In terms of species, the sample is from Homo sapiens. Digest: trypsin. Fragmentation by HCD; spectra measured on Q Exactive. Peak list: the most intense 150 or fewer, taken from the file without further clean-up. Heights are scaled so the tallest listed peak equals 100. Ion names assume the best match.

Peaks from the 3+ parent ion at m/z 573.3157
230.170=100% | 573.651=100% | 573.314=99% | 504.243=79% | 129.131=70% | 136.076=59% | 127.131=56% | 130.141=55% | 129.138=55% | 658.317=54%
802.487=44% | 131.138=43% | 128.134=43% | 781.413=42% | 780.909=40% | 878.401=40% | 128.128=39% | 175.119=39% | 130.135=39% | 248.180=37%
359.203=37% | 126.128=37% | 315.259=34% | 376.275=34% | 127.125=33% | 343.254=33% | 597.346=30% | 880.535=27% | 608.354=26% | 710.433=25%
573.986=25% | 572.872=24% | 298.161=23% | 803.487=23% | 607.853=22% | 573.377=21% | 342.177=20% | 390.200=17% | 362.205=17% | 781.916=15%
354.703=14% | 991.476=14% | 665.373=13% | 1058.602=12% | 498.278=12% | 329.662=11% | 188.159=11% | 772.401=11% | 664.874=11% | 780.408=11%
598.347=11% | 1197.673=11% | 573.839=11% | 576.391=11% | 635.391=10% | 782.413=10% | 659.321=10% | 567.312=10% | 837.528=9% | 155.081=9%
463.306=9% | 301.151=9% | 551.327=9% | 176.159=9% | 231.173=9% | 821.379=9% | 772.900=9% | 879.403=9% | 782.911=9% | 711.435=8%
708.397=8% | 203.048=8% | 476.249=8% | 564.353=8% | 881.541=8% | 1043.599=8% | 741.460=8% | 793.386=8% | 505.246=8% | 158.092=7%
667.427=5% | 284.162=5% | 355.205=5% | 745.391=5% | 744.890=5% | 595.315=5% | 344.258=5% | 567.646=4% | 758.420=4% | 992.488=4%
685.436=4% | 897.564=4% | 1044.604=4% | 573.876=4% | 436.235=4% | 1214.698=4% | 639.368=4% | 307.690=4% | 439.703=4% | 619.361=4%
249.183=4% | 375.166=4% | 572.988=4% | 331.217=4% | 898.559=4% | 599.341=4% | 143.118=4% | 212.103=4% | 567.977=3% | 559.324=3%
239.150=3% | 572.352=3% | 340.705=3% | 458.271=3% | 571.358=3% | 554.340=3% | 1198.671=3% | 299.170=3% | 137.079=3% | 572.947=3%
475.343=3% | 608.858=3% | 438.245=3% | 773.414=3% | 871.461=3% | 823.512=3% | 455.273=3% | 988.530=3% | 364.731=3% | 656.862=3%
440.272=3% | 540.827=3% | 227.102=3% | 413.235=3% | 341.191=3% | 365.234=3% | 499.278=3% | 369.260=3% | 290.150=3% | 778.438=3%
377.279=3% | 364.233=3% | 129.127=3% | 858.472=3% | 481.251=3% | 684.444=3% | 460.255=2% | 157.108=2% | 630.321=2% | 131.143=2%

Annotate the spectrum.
[(230.17, "tag ion"), (573.65, "precursor+++ isotope"), (573.31, "precursor+++"), (504.24, "b2"), (129.13, "reporter ion"), (136.08, "Imm-Y"), (127.13, "reporter ion"), (130.14, "reporter ion"), (129.14, "reporter ion"), (658.32, "b4"), (131.14, "reporter ion"), (128.13, "reporter ion"), (878.40, "b6"), (128.13, "reporter ion"), (175.12, "y1"), (130.14, "reporter ion"), (359.20, "y3"), (126.13, "reporter ion"), (127.13, "reporter ion"), (597.35, "y5-NH3"), (880.54, "y8-NH3"), (608.35, "y11++ isotope"), (710.43, "y6-NH3"), (573.99, "precursor+++ 2nd isotope"), (607.85, "y11++"), (342.18, "y3-NH3"), (390.20, "b1"), (362.21, "a1"), (991.48, "b7"), (665.37, "y12++ isotope"), (498.28, "y4-NH3"), (664.87, "y12++"), (598.35, "y5-NH3 isotope"), (1197.67, "y11-NH3"), (659.32, "b4 isotope"), (567.31, "precursor-H2O+++"), (155.08, "int(PG)"), (231.17, "tag ion isotope"), (821.38, "b5"), (879.40, "b6 isotope"), (711.44, "y6-NH3 isotope"), (476.25, "a2"), (881.54, "y8-NH3 isotope"), (1043.60, "y9-NH3"), (793.39, "a5"), (505.25, "b2 isotope"), (158.09, "y1-NH3"), (567.65, "precursor-H2O+++ isotope"), (992.49, "b7 isotope"), (897.56, "y8"), (1044.60, "y9-NH3 isotope"), (1214.70, "y11"), (307.69, "y5++"), (375.17, "int(PGYG)"), (599.34, "y11-NH3++"), (212.10, "int(NP)"), (567.98, "precursor-H2O+++ 2nd isotope"), (559.32, "y10++"), (1198.67, "y11-NH3 isotope"), (137.08, "Imm-Y isotope"), (608.86, "y11++ 2nd isotope"), (823.51, "y7-NH3"), (341.19, "y3-H2O"), (499.28, "y4-NH3 isotope"), (369.26, "int(LVR)"), (364.23, "y6++"), (129.13, "reporter ion"), (157.11, "y1-H2O"), (630.32, "a4"), (131.14, "reporter ion")]

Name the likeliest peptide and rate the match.
[TMT6plex]-C[Carbamidomethyl]NPGYGLLVRPSR
How sure: very high, 99%

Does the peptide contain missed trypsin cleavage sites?
Missed sites: 0.

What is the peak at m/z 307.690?
m/z 307.690 corresponds to y5++, i.e. the last 5 residues (VRPSR), charge 2+.

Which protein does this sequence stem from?
Kinesin-like protein KIF13B (KIF13B, Q9NQT8), residues 1754 to 1766.